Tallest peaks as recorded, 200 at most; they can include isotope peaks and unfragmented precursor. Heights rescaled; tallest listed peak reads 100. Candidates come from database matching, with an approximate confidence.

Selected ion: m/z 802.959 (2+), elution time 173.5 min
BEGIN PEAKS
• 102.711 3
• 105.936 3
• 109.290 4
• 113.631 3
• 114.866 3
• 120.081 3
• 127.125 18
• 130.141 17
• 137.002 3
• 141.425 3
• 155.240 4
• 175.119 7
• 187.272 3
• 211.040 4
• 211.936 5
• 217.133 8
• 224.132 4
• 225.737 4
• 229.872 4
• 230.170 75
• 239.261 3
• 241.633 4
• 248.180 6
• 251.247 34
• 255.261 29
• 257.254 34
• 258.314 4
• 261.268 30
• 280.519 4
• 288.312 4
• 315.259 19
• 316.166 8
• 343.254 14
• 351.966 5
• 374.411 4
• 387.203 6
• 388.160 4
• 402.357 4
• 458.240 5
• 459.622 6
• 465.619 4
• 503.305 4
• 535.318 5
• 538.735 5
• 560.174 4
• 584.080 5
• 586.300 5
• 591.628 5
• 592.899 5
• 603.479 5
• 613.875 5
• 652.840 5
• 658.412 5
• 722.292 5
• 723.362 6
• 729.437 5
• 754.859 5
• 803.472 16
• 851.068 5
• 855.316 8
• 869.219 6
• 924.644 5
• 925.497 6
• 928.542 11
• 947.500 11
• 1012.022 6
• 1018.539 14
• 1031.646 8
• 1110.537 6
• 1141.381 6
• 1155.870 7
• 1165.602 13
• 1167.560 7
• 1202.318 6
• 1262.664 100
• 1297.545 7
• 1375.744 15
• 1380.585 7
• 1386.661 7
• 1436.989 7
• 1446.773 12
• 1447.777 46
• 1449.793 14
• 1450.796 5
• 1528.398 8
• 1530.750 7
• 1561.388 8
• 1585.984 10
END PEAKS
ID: (tmt)-LPFAAAQIGNAFR
Probability correct: 99%
Intensity explained: 38%
Cleavages seen: 7 of 12
Order taken from the database: A6-Q7, I8-F12
Annotated peaks:
175.119	y1
947.500	y9
1018.539	y10
1165.602	y11
1262.664	y12
343.254	b1
658.412	b4
729.437	b5
928.542	b7
315.259	a1
316.166	int(PFA)
387.203	int(PFAA)
458.240	int(PFAAA)
586.300	int(PFAAAQ)
120.081	F immonium
230.170	whole tag
127.125	tag reporter
130.141	tag reporter

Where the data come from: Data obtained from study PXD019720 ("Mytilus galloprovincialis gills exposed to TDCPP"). Organism: Mytilus galloprovincialis. The digest was prepared with trypsin. Instrument for these spectra: LTQ Orbitrap Elite.